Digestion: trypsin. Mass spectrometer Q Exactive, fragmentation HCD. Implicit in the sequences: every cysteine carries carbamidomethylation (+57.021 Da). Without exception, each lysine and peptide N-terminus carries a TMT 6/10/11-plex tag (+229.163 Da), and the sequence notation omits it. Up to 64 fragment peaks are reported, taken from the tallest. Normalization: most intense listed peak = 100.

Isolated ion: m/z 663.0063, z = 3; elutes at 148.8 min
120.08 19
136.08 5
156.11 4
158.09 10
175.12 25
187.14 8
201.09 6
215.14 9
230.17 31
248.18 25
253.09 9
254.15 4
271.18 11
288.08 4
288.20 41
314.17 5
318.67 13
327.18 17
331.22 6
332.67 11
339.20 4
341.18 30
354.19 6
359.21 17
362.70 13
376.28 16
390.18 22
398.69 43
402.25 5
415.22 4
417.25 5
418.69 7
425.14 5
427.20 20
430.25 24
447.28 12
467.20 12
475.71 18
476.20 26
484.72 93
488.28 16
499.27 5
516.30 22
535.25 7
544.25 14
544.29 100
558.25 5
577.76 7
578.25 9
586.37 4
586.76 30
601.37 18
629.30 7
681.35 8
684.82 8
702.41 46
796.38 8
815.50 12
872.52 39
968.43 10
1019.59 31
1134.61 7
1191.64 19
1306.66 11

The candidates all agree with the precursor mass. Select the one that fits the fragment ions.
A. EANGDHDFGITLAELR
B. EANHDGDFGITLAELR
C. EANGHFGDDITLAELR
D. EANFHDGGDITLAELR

Candidate B: EANHDGDFGITLAELR.

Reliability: 0.99
Assignments: 544.29 is b3, 484.72 is b7(2+), 702.41 is y6, 398.69 is b5(2+), 288.20 is y2, 872.52 is y8, 230.17 is whole tag, 1019.59 is y9, 586.76 is b9(2+), 341.18 is b4(2+), 476.20 is b7-NH3(2+), 175.12 is y1, 430.25 is b2, 516.30 is a3, 390.18 is b5-NH3(2+), 427.20 is b6(2+), 120.08 is imm F, 1191.64 is y11, 601.37 is y5, 475.71 is b7-H2O(2+), 359.21 is b1, 488.28 is y4, 815.50 is y7, 332.67 is b4-NH3(2+), 271.18 is y2-NH3, 1306.66 is y12, 158.09 is y1-NH3, 968.43 is b7, 253.09 is internal-HD, 578.25 is b9-NH3(2+), 215.14 is internal-IT, 684.82 is b11-H2O(2+), 796.38 is b5, 681.35 is b4, 187.14 is internal-IT-CO, 1134.61 is y10, 577.76 is b9-H2O(2+), 418.69 is b6-NH3(2+), 331.22 is a1, 201.09 is internal-AE, 314.17 is internal-LAE, 425.14 is internal-HDGD, 558.25 is b8(2+), 417.25 is y3, 402.25 is a2, 415.22 is internal-TLAE, 288.08 is internal-DGD